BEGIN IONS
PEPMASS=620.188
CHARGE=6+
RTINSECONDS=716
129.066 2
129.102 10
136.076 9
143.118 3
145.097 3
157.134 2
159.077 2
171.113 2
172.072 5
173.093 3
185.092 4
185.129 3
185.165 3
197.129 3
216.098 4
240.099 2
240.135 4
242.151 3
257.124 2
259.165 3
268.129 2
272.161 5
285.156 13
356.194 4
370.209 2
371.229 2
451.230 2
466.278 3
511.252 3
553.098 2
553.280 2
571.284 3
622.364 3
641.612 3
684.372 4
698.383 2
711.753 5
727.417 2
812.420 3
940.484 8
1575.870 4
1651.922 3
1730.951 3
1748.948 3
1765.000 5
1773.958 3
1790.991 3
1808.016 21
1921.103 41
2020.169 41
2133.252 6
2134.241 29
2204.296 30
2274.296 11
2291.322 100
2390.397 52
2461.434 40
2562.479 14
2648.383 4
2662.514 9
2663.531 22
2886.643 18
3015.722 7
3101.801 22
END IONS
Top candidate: NGLASQIQQLTTAVSALVIGQATRPQPPRPRPPPR, probability 99%
Monoisotopic mass: 3715.0758 Da
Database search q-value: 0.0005
Neutral mass: 3715.084 Da
Residues the ladder does not order: N1-G2, S5-Q6, G20-R31, P32-R35
Matched peaks:
- internal-GL-CO, 143.118
- internal-TA-CO, 145.097
- internal-LA-CO, 157.134
- internal-AS, 159.077
- internal-GL, 171.113
- b2, 172.072
- internal-TA, 173.093
- internal-LA, 185.129
- internal-SQ, 216.098
- internal-QI, 242.151
- internal-QQ, 257.124
- b3-NH3, 268.129
- internal-LAS, 272.161
- b3, 285.156
- b4, 356.194
- internal-QIQ, 370.209
- internal-VSAL, 371.229
- y4, 466.278
- b6, 571.284
- b7, 684.372
- y19+++, 711.753
- b8, 812.420
- b9, 940.484
- y16-NH3, 1790.991
- y16, 1808.016
- y17, 1921.103
- y18, 2020.169
- y19, 2133.252
- y20, 2204.296
- y21-NH3, 2274.296
- y21, 2291.322
- y22, 2390.397
- y23, 2461.434
- y24, 2562.479
- y25, 2663.531
- y27-H2O, 2886.643
- y28-NH3, 3015.722

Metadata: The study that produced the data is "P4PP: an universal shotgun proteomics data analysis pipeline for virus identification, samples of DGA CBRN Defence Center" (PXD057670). Recorded for this sample: strain: Vero; material: cell culture supernatant; extract: SP3 bead-based trypsin digest. Digested with trypsin. The instrument in this experiment was Q Exactive.